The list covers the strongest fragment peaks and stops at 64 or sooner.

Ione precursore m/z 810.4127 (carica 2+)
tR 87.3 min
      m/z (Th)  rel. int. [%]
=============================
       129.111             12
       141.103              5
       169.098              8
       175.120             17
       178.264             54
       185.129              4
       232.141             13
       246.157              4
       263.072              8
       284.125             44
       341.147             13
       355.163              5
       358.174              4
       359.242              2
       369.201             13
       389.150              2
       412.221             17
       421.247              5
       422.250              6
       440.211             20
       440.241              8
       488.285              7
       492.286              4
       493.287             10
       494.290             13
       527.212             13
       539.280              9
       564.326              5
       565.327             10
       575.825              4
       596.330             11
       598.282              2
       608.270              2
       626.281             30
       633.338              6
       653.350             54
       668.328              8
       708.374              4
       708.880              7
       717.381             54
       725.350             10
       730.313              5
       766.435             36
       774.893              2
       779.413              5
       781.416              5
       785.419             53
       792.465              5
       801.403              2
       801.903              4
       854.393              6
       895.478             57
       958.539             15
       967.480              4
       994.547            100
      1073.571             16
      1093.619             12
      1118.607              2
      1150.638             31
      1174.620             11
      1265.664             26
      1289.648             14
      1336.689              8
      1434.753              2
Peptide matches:
#1 ADPAN[Deamidated]GVVEIGGVAHGR, probability 0.99
PTMs: deamidation on N5; Formula: C68H110N22O24; Calculated monoisotopic mass: 1618.8063 Da; Mass error: +2.8 ppm; Share of listed intensity explained: 64%; Bonds covered: 15 of 16; Measured neutral mass: 1618.811 Da
Labelled peaks: 175.12 -> y(1); 232.14 -> y(2); 369.20 -> y(3); 440.24 -> y(4); 596.33 -> y(6); 653.35 -> y(7); 766.44 -> y(8); 895.48 -> y(9); 994.55 -> y(10); 1093.62 -> y(11); 1150.64 -> y(12); 575.83 -> y(12)²⁺; 1265.66 -> y(13); 633.34 -> y(13)²⁺; 717.38 -> y(15)²⁺; 774.89 -> y(16)²⁺; 284.13 -> b(3); 355.16 -> b(4); 527.21 -> b(6); 626.28 -> b(7); 725.35 -> b(8); 854.39 -> b(9); 967.48 -> b(10); 708.37 -> y(15)-H2O²⁺; 608.27 -> b(7)-H2O; 598.28 -> a(7); 801.40 -> precursor-H2O²⁺; 801.90 -> precursor-NH3²⁺; 141.10 -> internal PA-CO; 169.10 -> internal PA; 341.15 -> internal PAN[Deamidated]G; 708.88 -> y(15)-H2O²⁺+i

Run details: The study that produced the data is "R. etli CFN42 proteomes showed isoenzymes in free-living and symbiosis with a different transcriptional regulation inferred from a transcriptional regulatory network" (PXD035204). The sample was taken from Rhizobium etli CFN 42. Experimental condition: strain: CFN42; material: bacteroids from root nodules; setting: symbiosis with Phaseolus vulgaris; time: 18 days post-inoculation. Enzyme: trypsin. MS/MS on LTQ, fragmentation by HCD.